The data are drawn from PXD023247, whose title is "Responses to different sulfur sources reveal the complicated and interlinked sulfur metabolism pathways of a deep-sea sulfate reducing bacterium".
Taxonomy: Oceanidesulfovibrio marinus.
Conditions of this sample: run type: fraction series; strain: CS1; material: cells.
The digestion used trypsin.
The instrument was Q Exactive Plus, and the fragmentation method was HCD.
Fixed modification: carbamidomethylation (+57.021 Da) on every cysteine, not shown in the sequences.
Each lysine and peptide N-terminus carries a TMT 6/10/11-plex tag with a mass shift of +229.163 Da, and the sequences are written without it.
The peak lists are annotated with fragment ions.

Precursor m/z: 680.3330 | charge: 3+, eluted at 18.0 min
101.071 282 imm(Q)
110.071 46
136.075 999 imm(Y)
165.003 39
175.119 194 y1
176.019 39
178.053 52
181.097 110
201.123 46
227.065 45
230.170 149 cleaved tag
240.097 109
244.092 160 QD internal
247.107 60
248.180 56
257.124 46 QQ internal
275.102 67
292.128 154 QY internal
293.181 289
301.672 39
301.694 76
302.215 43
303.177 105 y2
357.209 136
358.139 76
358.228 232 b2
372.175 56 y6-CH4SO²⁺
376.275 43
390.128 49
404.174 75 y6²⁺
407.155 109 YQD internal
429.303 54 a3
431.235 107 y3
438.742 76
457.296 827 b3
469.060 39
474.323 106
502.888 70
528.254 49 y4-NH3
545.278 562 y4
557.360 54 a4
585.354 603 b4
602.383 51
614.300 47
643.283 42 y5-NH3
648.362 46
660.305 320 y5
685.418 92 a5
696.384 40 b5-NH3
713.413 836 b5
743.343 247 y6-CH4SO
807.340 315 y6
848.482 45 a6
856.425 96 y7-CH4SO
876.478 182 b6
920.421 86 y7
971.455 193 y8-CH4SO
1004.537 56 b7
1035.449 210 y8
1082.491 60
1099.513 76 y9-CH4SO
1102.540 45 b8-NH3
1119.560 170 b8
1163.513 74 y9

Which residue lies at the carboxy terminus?
R, that is, arginine.

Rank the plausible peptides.
GAVQQYQDIM[Oxidation]N[Deamidated]NQQR - 99%

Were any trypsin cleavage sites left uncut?
Count: 0.

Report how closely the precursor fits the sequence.
Calculated m/z: 680.3320; error: +1.5 ppm.